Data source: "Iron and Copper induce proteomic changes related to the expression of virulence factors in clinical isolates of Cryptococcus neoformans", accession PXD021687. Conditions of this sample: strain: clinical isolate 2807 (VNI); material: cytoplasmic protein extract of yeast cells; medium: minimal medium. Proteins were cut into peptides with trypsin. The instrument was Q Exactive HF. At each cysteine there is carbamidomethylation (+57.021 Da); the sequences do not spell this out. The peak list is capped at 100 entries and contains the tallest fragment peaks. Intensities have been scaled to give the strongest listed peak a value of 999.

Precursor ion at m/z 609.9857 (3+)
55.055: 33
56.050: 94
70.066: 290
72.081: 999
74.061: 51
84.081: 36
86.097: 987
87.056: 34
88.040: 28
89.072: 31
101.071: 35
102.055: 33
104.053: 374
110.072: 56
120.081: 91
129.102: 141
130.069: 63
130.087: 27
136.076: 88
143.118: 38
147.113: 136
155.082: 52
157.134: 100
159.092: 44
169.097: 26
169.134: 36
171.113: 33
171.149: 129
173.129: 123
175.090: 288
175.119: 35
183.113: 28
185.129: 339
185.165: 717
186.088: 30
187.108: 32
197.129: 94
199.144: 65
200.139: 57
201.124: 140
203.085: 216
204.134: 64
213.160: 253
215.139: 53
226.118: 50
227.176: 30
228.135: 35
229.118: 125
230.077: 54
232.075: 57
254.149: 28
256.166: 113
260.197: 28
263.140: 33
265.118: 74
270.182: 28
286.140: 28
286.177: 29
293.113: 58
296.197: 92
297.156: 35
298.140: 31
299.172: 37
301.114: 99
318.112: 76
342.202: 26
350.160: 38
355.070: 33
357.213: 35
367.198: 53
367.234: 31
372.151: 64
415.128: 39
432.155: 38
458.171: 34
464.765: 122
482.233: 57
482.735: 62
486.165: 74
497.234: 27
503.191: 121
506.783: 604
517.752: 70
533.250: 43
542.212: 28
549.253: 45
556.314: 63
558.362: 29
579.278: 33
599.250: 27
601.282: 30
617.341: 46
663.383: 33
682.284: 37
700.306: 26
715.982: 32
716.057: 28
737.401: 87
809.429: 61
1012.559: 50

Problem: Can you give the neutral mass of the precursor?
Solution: 1826.935 Da [(m/z − 1.00728) × 3].

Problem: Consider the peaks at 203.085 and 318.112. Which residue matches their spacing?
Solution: The spacing comes out at 115.027. That corresponds to aspartate (D), residue mass 115.027.

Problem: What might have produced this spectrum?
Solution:
1) MADNALTVPGAAVHLYGK (confident, 99%)

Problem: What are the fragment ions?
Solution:
70.066  P immonium
72.081  V immonium
74.061  y1^2
84.081  K-NH3 immonium
86.097  L/I immonium
87.056  N immonium
88.040  D immonium
104.053  M immonium
110.072  H immonium
129.102  y1-H2O
130.087  y1-NH3
136.076  Y immonium
143.118  int AV-CO
147.113  y1
155.082  int PG
157.134  int AL-CO
169.134  int VP-CO
171.113  int AV
173.129  int TV-CO
175.090  a2
183.113  int TV-H2O
185.129  int AL
186.088  int NA
187.108  y2-NH3
197.129  int VP
201.124  int TV
203.085  b2
204.134  y2
215.139  int LT
226.118  int PGA
230.077  int DN
254.149  int VPG
286.177  int ALT
297.156  int PGAA
299.172  int NAL
301.114  int ADN
318.112  b3
367.198  y3
372.151  int ADNA
415.128  b4-NH3
432.155  b4
486.165  b5-NH3
503.191  b5
506.783  y10^2
556.314  y11^2
599.250  b6-NH3
617.341  y5
663.383  y13^2
1012.559  y10

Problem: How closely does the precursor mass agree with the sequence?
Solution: The computed m/z is 609.9856; the error is therefore +0.2 ppm.

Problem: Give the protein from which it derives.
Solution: Phosphoribosylaminoimidazole carboxylase (ADE2, P0C017), residues 337 to 354.

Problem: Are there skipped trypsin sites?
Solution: No missed cleavages.